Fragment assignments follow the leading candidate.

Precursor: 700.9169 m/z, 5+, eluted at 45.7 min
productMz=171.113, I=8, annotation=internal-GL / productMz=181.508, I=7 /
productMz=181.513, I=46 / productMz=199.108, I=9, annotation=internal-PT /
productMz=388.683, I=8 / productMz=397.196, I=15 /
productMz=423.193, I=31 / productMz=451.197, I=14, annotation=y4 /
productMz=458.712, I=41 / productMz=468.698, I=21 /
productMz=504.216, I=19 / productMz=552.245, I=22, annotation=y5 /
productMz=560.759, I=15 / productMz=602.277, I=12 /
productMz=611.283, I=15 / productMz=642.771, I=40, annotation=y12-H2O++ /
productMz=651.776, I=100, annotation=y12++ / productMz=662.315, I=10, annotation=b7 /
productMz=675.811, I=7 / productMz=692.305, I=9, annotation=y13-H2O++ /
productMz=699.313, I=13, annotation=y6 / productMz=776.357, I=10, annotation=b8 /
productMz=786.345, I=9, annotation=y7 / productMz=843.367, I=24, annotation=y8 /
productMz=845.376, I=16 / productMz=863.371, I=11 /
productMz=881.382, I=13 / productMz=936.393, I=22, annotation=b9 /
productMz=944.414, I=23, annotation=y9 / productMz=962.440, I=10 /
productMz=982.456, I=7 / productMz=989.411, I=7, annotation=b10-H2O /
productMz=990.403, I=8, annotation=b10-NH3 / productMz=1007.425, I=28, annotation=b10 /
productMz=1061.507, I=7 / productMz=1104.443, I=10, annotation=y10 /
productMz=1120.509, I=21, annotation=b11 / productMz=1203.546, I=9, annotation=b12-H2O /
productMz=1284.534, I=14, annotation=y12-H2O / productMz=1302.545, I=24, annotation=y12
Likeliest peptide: SPFTGTANC(cam)AITFSC(cam)GGTGLVVPTC(cam)TGSFTGC(cam)SK (0.90)
Modified residues: carbamidomethylation on C9, carbamidomethylation on C15, carbamidomethylation on C25 and carbamidomethylation on C32
Molecular formula: C147H230N40O51S4
Calculated monoisotopic mass: 3499.5516 Da
Precursor mass error: -1.0 ppm
Intensity explained: 59%
Cleavages seen: 13 of 33
Protein match: Uncharacterized protein (CHLRE_09g392867v5, A0A2K3DCH9)

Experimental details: Taxon: Chlamydomonas reinhardtii. Protease: trypsin. Data acquired on Orbitrap Eclipse.